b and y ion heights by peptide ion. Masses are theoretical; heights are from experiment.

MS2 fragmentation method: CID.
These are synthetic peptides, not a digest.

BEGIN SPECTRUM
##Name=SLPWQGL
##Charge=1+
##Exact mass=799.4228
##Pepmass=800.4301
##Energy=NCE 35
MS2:
600.314		1000 y5
612.314		80 b5
669.336		30 b6
317.182		20 y3
END SPECTRUM

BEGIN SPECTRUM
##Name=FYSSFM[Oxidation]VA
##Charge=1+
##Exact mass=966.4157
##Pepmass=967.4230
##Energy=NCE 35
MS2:
878.375		1000 b7
779.307		240 b6
657.291		130 y6
632.271		70 b5
336.159		50 y3
483.227		40 y4
570.259		30 y5
820.355		30 y7
END SPECTRUM

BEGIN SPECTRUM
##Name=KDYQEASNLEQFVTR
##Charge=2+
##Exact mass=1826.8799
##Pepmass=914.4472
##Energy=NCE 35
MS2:
1164.601		1000 y10
1093.564		820 y9
1293.643		610 y11
779.405		440 y6
650.362		340 y5
1006.532		340 y8
892.489		280 y7
1584.765		230 y13
522.303		190 y4
1421.702		190 y12
1699.792		190 y14
1178.532		180 b10
1049.490		150 b9
735.331		140 b6
1306.591		130 b11
664.294		110 b5
1552.728		110 b13
822.363		90 b7
647.325		80 y11 2+
375.235		70 y3
1453.659		70 b12
1653.776		70 b14
407.193		60 b3
276.167		50 y2
850.400		40 y14 2+
936.406		40 b8
535.251		30 b4
776.868		20 b13 2+
792.886		20 y13 2+
582.804		10 y10 2+
589.770		10 b10 2+
711.355		10 y12 2+
727.333		10 b12 2+
END SPECTRUM

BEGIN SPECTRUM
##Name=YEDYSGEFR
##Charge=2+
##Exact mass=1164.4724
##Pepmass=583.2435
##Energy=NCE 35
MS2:
873.374		1000 y7
595.283		340 y5
293.113		310 b2
508.251		210 y4
758.347		210 y6
408.140		180 b3
322.187		100 y2
571.203		90 b4
658.235		70 b5
1002.416		50 y8
844.300		40 b7
451.230		30 y3
991.368		10 b8
END SPECTRUM

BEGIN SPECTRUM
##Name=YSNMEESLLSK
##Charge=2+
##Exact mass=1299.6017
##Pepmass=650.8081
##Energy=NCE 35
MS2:
805.430		1000 y7
1050.514		820 y9
676.388		500 y6
936.471		480 y8
547.345		290 y5
347.229		220 y3
525.760		220 y9 2+
365.146		210 b3
1137.546		210 y10
234.145		180 y2
251.103		160 b2
1067.471		160 b9
625.229		150 b5
496.186		130 b4
460.313		120 y4
754.271		80 b6
954.387		70 b8
569.276		50 y10 2+
1154.503		40 b10
468.739		30 y8 2+
841.303		30 b7
END SPECTRUM

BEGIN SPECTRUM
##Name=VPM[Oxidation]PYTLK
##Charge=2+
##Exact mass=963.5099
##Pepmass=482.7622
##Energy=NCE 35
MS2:
433.228		1000 y7 2+
384.702		110 y6 2+
621.361		100 y5
768.396		70 y6
865.449		30 y7
197.128		20 b2
705.328		20 b6
361.245		10 y3
818.412		10 b7
END SPECTRUM

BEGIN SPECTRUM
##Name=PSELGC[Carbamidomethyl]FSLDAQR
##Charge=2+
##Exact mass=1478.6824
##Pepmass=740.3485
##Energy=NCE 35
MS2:
1053.478		1000 y9
689.358		440 y6
836.426		410 y7
1166.562		320 y10
996.457		310 y8
374.215		270 y3
489.242		260 y4
1106.482		260 b10
602.326		160 y5
314.135		150 b3
427.219		140 b4
1295.605		100 y11
791.339		80 b7
644.271		70 b6
1382.637		70 y12
691.822		50 y12 2+
991.455		50 b9
583.785		40 y10 2+
878.371		40 b8
1305.578		40 b12
303.178		30 y2
484.240		30 b5
648.306		30 y11 2+
498.732		20 y8 2+
1177.519		20 b11
END SPECTRUM